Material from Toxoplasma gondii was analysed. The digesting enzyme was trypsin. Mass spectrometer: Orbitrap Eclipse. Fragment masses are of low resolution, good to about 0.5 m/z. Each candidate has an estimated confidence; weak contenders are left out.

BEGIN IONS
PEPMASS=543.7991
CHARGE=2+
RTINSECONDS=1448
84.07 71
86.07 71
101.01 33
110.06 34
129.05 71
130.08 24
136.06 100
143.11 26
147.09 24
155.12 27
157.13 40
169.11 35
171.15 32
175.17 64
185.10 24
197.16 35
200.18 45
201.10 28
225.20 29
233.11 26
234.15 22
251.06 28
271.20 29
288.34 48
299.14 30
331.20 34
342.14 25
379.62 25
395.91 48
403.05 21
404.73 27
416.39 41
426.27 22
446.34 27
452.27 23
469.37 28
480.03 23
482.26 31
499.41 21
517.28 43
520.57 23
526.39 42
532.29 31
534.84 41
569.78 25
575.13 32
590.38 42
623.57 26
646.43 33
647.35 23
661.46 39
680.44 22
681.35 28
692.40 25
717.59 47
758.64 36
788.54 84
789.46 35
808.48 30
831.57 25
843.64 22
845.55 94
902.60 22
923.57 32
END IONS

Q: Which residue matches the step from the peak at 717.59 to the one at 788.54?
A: The gap is 70.95, which matches alanine (A), residue mass 71.04.

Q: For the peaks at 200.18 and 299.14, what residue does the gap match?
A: The gap comes to 98.96. The residue that fits is valine (V), residue mass 99.07.

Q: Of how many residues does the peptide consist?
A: Peptide length = 12 residues.

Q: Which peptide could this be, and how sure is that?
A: GAAVAAAEATVR - near certain, 99%

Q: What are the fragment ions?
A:
mz,ion
788.54,y_8
129.05,b_2
175.17,y_1
717.59,y_7
200.18,b_3
534.84,parent-H2O²⁺
157.13,y_1-H2O
789.46,y_8 M+1
101.01,a_2
646.43,y_6
299.14,b_4
271.20,a_4
446.34,y_4
480.03,y_10²⁺

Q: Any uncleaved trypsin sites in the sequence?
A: Zero missed sites.